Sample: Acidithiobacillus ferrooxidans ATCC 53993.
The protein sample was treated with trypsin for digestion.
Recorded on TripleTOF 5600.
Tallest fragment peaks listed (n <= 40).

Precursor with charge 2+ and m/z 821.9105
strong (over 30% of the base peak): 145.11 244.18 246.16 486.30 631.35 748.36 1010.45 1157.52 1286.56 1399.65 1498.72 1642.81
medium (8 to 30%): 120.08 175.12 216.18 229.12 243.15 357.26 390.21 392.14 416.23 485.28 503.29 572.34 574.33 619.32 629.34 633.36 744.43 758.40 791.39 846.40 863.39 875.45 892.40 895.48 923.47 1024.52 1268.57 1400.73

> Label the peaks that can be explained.
y2 at 246.16; y5 at 619.32; y6 at 748.36; y7 at 863.39; y8 at 1010.45; y9 at 1157.52; y10 at 1286.56; y11 at 1399.65; b1 at 244.18; b2 at 357.26; b3 at 486.30; b4 at 633.36; b6 at 895.48; b7 at 1024.52; y10-H2O at 1268.57; a1 at 216.18; p at 1642.81; internal-FDE at 392.14; immonium F at 120.08

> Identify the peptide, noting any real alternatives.
[+144.1021]-VLEFFDEMLEAR 0.99

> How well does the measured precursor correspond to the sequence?
We calculate m/z 821.9170, so the error is -7.9 ppm.